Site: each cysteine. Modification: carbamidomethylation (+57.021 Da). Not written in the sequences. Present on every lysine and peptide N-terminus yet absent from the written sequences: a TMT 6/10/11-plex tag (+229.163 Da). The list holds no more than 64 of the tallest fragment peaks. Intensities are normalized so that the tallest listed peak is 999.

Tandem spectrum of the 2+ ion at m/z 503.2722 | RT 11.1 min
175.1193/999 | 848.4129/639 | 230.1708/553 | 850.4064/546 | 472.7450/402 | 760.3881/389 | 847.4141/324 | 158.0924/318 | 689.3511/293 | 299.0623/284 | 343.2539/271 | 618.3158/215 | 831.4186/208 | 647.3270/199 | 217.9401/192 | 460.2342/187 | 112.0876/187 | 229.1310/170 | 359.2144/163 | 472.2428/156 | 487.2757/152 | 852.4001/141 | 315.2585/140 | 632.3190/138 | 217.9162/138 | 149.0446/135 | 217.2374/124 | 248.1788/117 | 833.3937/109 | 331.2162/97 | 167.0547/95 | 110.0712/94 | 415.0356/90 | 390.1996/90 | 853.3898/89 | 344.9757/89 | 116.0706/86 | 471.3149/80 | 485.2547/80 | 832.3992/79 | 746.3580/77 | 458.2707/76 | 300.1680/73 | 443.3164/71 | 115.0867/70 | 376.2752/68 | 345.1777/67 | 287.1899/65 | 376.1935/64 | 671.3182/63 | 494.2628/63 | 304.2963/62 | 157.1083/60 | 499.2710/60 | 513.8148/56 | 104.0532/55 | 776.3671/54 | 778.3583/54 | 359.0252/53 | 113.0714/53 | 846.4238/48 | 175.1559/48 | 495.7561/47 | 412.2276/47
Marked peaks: y1 (175.12); y6 (647.33); b1 (359.21); b2 (487.28); b3 (618.32); b4 (689.35); b5 (760.39); b6 (831.42); y1-18 (157.11); y1-17 (158.09); y2-17 (229.13); y3-17 (300.17); a1 (331.22); precursor-18^2 (494.26); imm M (104.05); imm R-17 (112.09); cleaved tag (230.17)
First choice: EQMAAAR (secure, 98%)
Calculated monoisotopic mass: 1004.5276 Da; Mass error: +2.2 ppm; Backbone bonds with an ion: 6 of 6; Taxon: Rattus norvegicus

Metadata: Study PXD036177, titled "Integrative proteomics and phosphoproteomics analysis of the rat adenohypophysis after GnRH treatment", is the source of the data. The origin of the sample is Rattus norvegicus. Sample conditions: material: adenohypophysis; multiplexed conditions: negative control and GnRH (gonadorelin) treated. Proteins were digested with trypsin. Measured on Q Exactive HF (HCD).